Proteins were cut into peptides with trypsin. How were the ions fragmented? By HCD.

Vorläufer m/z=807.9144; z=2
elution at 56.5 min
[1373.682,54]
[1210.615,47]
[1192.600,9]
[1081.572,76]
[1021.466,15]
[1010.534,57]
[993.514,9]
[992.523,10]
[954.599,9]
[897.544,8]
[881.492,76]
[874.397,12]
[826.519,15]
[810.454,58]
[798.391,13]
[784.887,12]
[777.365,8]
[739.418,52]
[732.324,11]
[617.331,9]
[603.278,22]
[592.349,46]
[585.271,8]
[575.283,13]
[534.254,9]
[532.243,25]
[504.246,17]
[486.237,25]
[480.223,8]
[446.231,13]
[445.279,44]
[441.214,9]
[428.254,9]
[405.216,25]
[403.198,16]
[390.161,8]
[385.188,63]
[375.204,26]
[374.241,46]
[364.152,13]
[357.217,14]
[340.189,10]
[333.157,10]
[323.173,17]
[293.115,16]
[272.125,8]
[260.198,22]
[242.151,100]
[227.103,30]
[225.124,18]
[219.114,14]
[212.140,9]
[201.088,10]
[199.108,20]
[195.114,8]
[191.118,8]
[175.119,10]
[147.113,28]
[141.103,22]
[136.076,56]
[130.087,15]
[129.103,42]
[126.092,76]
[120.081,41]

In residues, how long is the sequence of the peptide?
A total of 14 residues.

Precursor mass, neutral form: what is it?
It is 1613.814 Da, since (m/z − 1.00728) × 2 gives that value.

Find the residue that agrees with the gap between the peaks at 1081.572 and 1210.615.
The spacing of 129.043 matches glutamate (E), whose residue mass is 129.043.

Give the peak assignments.
120.081: Imm-F, 129.103: y1-H2O, 130.087: y1-NH3, 136.076: Imm-Y, 147.113: y1, 191.118: int(AF-CO), 201.088: int(EA), 219.114: int(AF), 225.124: b2-NH3, 242.151: b2, 260.198: y2, 272.125: int(AEA), 293.115: int(YE), 333.157: int(FAN), 357.217: y3-NH3, 364.152: int(YEA), 374.241: y3, 405.216: b3, 428.254: y4-NH3, 445.279: y4, 480.223: int(FFAN), 534.254: b4, 592.349: y5, 739.418: y6, 810.454: y7, 881.492: y8, 992.523: y9-H2O, 993.514: y9-NH3, 1010.534: y9, 1081.572: y10, 1192.600: y11-H2O, 1210.615: y11, 1373.682: y12

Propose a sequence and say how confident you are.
{"[Acetyl]-AKYEAEAAFFANLK": "98%"}